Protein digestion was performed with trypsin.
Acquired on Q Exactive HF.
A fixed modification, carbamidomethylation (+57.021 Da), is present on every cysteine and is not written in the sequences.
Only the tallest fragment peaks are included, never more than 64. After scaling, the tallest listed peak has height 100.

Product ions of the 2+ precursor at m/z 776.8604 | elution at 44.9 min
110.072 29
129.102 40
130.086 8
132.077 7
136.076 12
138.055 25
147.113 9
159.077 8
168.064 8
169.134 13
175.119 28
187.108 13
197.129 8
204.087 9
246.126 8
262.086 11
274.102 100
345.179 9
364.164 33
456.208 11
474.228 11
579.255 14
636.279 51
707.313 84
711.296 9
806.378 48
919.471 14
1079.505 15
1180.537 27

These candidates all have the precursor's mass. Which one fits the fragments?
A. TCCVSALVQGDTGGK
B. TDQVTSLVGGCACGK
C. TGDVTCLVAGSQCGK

C fits best. Count of matched b and y ions: 2 for A, 2 for B and 12 for C.

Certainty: 99%
What each peak is: 129.102: y1-H2O; 130.086: y1-NH3; 147.113: y1; 159.077: b2; 187.108: y2-NH3; 262.086: TC internal; 274.102: b3; 364.164: y3; 456.208: b5-H2O; 474.228: b5; 579.255: y5; 636.279: y6; 707.313: y7; 806.378: y8; 919.471: y9; 1079.505: y10; 1180.537: y11